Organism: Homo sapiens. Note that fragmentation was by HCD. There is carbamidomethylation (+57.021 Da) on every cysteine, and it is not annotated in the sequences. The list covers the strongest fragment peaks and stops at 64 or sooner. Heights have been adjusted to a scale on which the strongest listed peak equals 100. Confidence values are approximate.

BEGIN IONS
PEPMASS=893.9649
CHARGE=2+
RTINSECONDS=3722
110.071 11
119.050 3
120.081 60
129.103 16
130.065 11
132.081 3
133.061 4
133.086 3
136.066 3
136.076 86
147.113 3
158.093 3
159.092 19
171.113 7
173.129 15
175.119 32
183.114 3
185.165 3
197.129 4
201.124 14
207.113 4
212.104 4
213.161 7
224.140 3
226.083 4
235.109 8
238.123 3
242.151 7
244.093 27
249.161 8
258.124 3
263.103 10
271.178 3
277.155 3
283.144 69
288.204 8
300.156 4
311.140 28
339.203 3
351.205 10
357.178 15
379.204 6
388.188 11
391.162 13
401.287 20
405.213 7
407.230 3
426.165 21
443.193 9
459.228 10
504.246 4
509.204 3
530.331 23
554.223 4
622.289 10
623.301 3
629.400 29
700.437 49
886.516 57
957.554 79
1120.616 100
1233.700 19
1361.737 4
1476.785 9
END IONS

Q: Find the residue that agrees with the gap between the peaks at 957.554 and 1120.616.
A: The difference is 163.062, which corresponds to tyrosine (Y), residue mass 163.063.

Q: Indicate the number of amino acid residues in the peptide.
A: Number of residues: 14.

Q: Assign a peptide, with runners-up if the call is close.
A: YFDQLYAWAVELIR
ID confidence: near certain, 99%
Alternative assignments: none close

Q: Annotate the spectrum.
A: 120.081 (imm F) | 136.076 (imm Y) | 158.093 (y1-NH3) | 159.092 (imm W) | 171.113 (int AV) | 175.119 (y1) | 207.113 (int YA-CO) | 235.109 (int YA) | 242.151 (int QL) | 244.093 (int DQ) | 249.161 (int LY-CO) | 258.124 (int AW) | 263.103 (int FD) | 271.178 (y2-NH3) | 277.155 (int LY) | 283.144 (a2) | 288.204 (y2) | 300.156 (int AVE) | 311.140 (b2) | 357.178 (int DQL) | 391.162 (int FDQ) | 401.287 (y3) | 405.213 (int QLY) | 426.165 (b3) | 504.246 (int FDQL) | 530.331 (y4) | 554.223 (b4) | 629.400 (y5) | 700.437 (y6) | 886.516 (y7) | 957.554 (y8) | 1120.616 (y9) | 1233.700 (y10) | 1476.785 (y12)

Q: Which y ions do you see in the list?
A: y1, y2, y3, y4, y5, y6, y7, y8, y9, y10 and y12.

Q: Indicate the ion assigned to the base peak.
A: m/z 1120.616, ion y9, the last 9 residues (YAWAVELIR), charge 1+.

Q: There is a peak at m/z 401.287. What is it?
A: m/z 401.287 is due to y3, that is, the last 3 residues (LIR), charge 1+.